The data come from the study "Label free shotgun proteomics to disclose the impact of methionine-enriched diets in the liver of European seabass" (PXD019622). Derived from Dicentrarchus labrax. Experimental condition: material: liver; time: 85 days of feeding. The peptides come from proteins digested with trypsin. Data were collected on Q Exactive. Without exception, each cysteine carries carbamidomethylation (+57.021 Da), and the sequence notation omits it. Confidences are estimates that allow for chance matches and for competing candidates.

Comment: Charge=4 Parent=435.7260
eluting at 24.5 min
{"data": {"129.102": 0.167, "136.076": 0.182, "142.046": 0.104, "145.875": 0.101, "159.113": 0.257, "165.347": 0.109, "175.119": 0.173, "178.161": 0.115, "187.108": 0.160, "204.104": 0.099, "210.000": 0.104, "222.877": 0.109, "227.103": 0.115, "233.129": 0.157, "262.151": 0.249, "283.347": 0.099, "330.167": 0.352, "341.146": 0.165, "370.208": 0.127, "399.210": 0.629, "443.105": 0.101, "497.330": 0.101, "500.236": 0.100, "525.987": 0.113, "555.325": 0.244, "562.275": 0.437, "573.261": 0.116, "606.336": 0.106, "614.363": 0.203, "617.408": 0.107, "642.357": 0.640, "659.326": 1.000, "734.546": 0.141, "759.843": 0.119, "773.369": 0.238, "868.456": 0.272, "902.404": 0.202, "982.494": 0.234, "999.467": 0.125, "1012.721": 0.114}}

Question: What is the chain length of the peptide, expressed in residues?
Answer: Residue count: 15.

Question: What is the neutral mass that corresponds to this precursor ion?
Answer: 1738.875 Da, obtained as 4 × (m/z − 1.00728).

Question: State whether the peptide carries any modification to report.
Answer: Nope.

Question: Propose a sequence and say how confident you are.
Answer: VSTSRPLPENPYHSR
P(correct): 99%

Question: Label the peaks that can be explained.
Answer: 136.076: immonium Y; 159.113: a2; 175.119: y1; 187.108: b2; 227.103: int. PE; 262.151: y2; 330.167: y5^2+; 341.146: int. PEN; 399.210: y3; 500.236: y8^2+; 562.275: y4; 659.326: y5; 773.369: y6; 902.404: y7; 999.467: y8

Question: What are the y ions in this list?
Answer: y1, y2, y3, y4, y5, y6, y7 and y8.

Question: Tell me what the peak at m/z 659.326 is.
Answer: m/z 659.326 is assigned as y5, that is, the last 5 residues (PYHSR), charge 1+.

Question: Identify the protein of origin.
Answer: NADH dehydrogenase [ubiquinone] 1 alpha subcomplex subunit 8 (ndufa8, A0A8P4KGE9), residues 130 to 144.

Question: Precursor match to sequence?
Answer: Expected m/z 435.7260; deviation -0.1 ppm.